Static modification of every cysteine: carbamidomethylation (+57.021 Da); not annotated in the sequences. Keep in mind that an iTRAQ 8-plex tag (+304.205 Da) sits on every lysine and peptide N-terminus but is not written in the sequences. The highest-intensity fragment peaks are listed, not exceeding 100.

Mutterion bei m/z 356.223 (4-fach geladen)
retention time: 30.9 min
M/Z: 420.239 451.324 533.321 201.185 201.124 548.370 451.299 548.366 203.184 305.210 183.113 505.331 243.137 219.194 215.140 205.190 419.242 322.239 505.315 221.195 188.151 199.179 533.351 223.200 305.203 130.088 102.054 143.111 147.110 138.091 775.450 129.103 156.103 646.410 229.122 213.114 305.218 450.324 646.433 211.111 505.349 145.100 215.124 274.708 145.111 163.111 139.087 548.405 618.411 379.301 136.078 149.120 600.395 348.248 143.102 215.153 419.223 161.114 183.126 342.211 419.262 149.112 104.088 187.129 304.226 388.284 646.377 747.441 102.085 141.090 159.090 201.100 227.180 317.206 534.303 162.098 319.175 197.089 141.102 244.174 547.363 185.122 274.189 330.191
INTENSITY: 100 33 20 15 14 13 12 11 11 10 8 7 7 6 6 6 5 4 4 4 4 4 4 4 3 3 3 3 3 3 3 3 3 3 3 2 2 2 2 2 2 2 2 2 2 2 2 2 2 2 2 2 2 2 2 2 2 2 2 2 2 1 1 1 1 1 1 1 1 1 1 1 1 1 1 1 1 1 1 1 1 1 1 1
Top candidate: DLLEVPK
Conf.: 98%
Elemental formula: C51[13C]14H112N14[15N]2O18 | Intensity explained: 46% | Backbone bonds with an ion: 6 of 6 | Measured neutral mass: 1420.863 Da | Residues whose order the peaks leave open: none
Marked peaks: 102.054 imm. E; 305.210 tag ion; 420.239 b1; 451.324 y1; 505.331 a2; 533.321 b2; 548.370 y2; 618.411 a3; 646.410 b3; 775.450 b4

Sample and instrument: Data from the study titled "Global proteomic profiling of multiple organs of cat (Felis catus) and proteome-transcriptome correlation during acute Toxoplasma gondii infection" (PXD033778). The sample was sourced from Felis catus. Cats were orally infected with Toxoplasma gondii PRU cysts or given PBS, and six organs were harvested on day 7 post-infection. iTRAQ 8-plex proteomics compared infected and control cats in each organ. The sample: time: 7 days post-infection. enzyme=trypsin. Analysis was carried out on TripleTOF 5600.